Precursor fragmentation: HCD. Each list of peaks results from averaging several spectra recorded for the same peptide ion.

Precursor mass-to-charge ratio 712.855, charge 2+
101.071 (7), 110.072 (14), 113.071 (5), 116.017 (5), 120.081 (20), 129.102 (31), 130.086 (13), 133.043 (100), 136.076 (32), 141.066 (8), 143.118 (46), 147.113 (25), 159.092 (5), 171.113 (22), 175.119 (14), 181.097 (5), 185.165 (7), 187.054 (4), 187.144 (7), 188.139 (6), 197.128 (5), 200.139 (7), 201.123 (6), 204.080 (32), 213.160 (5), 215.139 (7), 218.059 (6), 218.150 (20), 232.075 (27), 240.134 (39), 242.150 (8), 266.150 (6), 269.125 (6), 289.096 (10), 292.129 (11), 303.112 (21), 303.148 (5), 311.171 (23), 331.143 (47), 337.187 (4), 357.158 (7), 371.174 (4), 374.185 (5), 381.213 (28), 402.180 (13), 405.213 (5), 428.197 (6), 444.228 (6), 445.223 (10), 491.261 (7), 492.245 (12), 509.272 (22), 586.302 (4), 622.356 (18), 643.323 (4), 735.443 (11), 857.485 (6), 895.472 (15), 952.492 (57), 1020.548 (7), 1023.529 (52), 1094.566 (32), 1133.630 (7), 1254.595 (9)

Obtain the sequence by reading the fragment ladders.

Precursor m/z = 712.855, charge = 2+, neutral mass = 1423.695 Da.

Series: y; read from: C-terminus; start: water plus a proton (19.018):
y1 147.113: +128.095 = K
y2 218.150: +71.037 = A
y3 381.213: +163.063 = Y
y4 509.272: +128.059 = Q
y5 622.356: +113.084 = L/I
y6 735.443: +113.087 = L/I
y(n) 895.472: +160.029 = a gap (could be C + G, in either order)
y(n) 952.492: +57.020 = G
y(n) 1023.529: +71.037 = A
y(n) 1094.566: +71.037 = A
y(n) 1254.595: +160.029 = a gap (could be C + G, in either order)
Gap between the last y ion and the whole peptide (MH+): 170.11 = a gap (could be A + V, or G + L/I, in either order)

b ions in order from the N-terminus, measured from a proton (1.007):
b2 171.113: +170.106 = a gap (could be A + V, or G + L/I, in either order)
b(n) 331.143: +160.030 = a gap (could be C + G, in either order)
b(n) 402.180: +71.037 = A

Partial sequence: {170.106}{160.030}AAG{160.029}LLQYAK. Any L could be I.

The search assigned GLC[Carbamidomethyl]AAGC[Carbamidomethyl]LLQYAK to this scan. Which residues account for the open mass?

- GL: calculated 170.106, observed 170.106
- C[Carbamidomethyl]: calculated 160.031, observed 160.030
- C[Carbamidomethyl]: calculated 160.031, observed 160.029
Whole peptide: calculated 1423.695 Da, measured 1423.695.

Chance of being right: 99%
Ion assignments:
m/z 133.043: imm. C(cam)
m/z 952.492: y_8
m/z 1023.529: y_9
m/z 331.143: b_3
m/z 143.118: a_2
m/z 1094.566: y_10
m/z 204.080: int. C[Carbamidomethyl]A-CO
m/z 136.076: imm. Y
m/z 129.102: y_1-H2O
m/z 381.213: y_3
m/z 232.075: int. C[Carbamidomethyl]A
m/z 147.113: y_1
m/z 509.272: y_4
m/z 171.113: b_2
m/z 303.112: int. C[Carbamidomethyl]AA
m/z 218.150: y_2
m/z 622.356: y_5
m/z 895.472: y_7
m/z 402.180: b_4
m/z 130.086: y_1-NH3
m/z 492.245: y_4-NH3
m/z 292.129: int. QY
m/z 735.443: y_6
m/z 289.096: int. AGC[Carbamidomethyl]
m/z 1254.595: y_11
m/z 242.150: int. LQ
m/z 491.261: y_4-H2O
m/z 200.139: y_2-H2O
m/z 101.071: imm. Q
m/z 444.228: int. GC[Carbamidomethyl]LL
m/z 201.123: y_2-NH3
m/z 218.059: int. GC[Carbamidomethyl]
m/z 303.148: a_3
m/z 405.213: int. LQY
m/z 374.185: a_4